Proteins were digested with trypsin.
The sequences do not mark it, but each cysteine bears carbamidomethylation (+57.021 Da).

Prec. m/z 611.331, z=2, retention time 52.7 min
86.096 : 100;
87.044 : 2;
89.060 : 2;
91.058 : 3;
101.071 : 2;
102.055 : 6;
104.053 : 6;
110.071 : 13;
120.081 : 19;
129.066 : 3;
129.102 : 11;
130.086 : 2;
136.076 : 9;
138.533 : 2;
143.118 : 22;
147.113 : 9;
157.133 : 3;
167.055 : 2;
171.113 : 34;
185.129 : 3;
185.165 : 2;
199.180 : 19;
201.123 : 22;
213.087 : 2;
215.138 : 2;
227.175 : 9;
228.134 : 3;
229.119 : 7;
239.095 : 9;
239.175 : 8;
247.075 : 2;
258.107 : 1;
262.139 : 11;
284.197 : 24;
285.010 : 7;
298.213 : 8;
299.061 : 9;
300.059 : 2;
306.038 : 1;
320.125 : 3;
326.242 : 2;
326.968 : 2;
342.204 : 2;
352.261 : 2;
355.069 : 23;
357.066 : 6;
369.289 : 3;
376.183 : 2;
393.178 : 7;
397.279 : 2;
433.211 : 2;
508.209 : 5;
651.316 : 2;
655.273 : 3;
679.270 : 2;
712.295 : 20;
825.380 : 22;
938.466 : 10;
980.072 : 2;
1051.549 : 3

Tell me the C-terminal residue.
K, lysine.

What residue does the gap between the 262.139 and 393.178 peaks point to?
The gap equals 131.039 and corresponds to methionine (M), which has a residue mass of 131.040.

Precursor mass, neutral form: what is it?
1220.647 Da, the result of (m/z minus 1.00728) times 2.

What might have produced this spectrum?
- VALLLGFDMDK	99%

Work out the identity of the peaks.
147.113 = y1 +K, 262.139 = y2 +D, 393.178 = y3 +M, 508.209 = y4 +D, 655.273 = y5 +F, 712.295 = y6 +G, 825.380 = y7 +L, 938.466 = y8 +L, 1051.549 = y9 +L, 171.113 = b2 +VA, 284.197 = b3 +L, 397.279 = b4 +L, 129.102 = y1-H2O, 130.086 = y1-NH3, 143.118 = a2, 369.289 = a4, 157.133 = int. AL-CO, 185.129 = int. AL, 199.180 = int. LL-CO, 227.175 = int. LL, 247.075 = int. DM, 298.213 = int. ALL, 320.125 = int. GFD, 86.096 = imm. L/I, 104.053 = imm. M, 120.081 = imm. F

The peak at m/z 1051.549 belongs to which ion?
Ion y9 is the peak at m/z 1051.549: the last 9 residues (LLLGFDMDK), charge 1+.

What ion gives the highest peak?
Identity of m/z 86.096: imm. L/I - the immonium ion of leucine or isoleucine.

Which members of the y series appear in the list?
y1, y2, y3, y4, y5, y6, y7, y8 and y9.